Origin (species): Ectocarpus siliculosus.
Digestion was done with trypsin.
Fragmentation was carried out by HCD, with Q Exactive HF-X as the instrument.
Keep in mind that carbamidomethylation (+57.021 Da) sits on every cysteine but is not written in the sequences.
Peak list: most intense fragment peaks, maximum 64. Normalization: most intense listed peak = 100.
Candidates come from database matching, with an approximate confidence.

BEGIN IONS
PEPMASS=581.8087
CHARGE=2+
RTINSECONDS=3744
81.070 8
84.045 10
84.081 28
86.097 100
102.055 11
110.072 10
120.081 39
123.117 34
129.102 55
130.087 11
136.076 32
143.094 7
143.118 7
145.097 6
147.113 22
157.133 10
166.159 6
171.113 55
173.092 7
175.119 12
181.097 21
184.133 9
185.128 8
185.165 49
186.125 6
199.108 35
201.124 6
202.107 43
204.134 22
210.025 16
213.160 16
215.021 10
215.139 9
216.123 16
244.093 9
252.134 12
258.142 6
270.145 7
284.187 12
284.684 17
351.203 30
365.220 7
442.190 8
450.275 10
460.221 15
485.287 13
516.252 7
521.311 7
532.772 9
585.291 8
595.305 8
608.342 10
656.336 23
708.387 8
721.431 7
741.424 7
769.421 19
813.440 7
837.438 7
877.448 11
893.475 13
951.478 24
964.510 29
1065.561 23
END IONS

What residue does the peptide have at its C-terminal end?
K, that is, lysine.

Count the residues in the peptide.
The peptide has 12 residues.

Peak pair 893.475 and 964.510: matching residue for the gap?
Gap 71.035: alanine (A), residue mass 71.037.

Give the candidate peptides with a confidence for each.
PTAGDLSAVFGK
Confidence: near certain, 99%

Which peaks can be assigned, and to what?
86.097	immonium L/I
171.113	a2
129.102	y1-H2O
120.081	immonium F
199.108	b2
351.203	y3
964.510	y10
84.081	immonium K-NH3
1065.561	y11
204.134	y2
147.113	y1
181.097	b2-H2O
893.475	y9
252.134	b3-H2O
130.087	y1-NH3
450.275	y4
608.342	y6
244.093	AGD internal
442.190	b5
270.145	b3
173.092	TA internal
521.311	y5
721.431	y7
145.097	TA-CO internal
186.125	y2-H2O
201.124	LS internal

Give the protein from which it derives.
NAD(P)-binding domain-containing protein (Esi_0008_0138, D7G711), residues 157 to 168.

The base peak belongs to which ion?
m/z 86.097: immonium L/I, the immonium ion of leucine or isoleucine.